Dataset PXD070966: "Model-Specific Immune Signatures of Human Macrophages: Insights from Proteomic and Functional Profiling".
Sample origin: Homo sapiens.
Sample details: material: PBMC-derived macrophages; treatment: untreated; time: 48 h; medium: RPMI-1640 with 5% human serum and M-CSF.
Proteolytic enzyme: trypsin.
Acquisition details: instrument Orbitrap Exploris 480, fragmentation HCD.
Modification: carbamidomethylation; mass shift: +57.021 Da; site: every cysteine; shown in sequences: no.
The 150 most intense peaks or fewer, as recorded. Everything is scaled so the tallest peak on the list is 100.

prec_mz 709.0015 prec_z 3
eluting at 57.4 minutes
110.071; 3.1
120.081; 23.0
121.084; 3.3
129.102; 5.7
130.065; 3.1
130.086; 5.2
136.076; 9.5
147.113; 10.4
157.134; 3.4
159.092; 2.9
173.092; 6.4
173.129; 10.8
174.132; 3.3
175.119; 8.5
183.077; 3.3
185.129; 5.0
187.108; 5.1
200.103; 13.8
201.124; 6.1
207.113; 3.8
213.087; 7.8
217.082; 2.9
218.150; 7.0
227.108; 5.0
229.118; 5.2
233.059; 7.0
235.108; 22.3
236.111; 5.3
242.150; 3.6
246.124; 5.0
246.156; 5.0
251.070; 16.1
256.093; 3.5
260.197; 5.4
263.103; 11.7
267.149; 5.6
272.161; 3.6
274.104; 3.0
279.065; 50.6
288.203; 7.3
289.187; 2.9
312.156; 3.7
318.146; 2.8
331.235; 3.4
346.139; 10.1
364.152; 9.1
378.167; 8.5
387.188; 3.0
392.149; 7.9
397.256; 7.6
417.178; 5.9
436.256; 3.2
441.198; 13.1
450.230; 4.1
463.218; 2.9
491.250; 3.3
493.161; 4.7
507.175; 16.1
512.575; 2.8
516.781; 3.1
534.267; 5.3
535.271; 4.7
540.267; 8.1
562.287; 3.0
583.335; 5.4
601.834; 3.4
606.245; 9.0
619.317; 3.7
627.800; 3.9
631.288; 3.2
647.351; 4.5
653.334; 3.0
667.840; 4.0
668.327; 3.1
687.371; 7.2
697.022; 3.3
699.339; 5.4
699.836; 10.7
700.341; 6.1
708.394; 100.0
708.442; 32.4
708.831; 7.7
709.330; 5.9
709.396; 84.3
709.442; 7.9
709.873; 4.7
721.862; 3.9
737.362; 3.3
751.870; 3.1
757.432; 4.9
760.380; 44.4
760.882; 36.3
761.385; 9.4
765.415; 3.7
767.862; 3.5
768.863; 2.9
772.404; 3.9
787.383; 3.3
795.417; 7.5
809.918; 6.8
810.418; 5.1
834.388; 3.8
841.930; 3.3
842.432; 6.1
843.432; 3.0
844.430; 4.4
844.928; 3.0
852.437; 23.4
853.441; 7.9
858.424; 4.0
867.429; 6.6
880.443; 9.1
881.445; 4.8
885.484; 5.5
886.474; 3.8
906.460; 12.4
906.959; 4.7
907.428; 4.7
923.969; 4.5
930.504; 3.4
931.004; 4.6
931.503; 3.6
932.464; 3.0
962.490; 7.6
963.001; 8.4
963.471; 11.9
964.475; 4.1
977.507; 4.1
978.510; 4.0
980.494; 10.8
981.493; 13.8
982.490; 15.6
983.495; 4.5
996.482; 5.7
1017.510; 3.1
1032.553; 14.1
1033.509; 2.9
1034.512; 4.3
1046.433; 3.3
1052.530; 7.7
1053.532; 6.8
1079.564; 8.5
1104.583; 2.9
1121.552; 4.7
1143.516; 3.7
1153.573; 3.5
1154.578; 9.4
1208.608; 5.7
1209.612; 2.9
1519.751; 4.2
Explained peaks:
147.113 → y1 +K
260.197 → y2 +L
397.256 → y3 +H
583.335 → y4 +W
795.417 → y6 +PD
852.437 → y7 +G
980.494 → y8 +Q
1079.564 → y9 +V
1208.608 → y10 +E
1519.751 → y13 +PDV
760.380 → y13++
809.918 → y14++ +V
867.429 → y15++ +D
923.969 → y16++ +I
279.065 → b2 +M(diox)D
392.149 → b3 +I
507.175 → b4 +D
606.245 → b5 +V
1046.433 → b9
129.102 → y1-H2O
130.086 → y1-NH3
962.490 → y8-H2O
963.471 → y8-NH3
751.870 → y13-NH3++
858.424 → y15-H2O++
251.070 → a2
364.152 → a3
312.156 → DVP internal
441.198 → PDVE internal
540.267 → PDVEV internal
668.327 → PDVEVQ internal
110.071 → immonium H
159.092 → immonium W
760.882 → y13++ isotope
761.385 → y13++ 2nd isotope
810.418 → y14++ isotope
853.441 → y7 isotope
964.475 → y8-NH3 isotope
1209.612 → y10 isotope
Peptide: M(diox)DIDVPDVEVQGPDWHLK 0.90
Formula: C93H141N23O32S
Mass error: -0.3 ppm
Intensity explained: 33%
Bond coverage: 13 of 17
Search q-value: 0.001
Protein: Neuroblast differentiation-associated protein AHNAK (AHNAK, Q09666)
Protein positions: 859-876
Neutral mass: 2123.983 Da
Order not fixed by the main ion series: M1-D2, P6-V8, P13-D14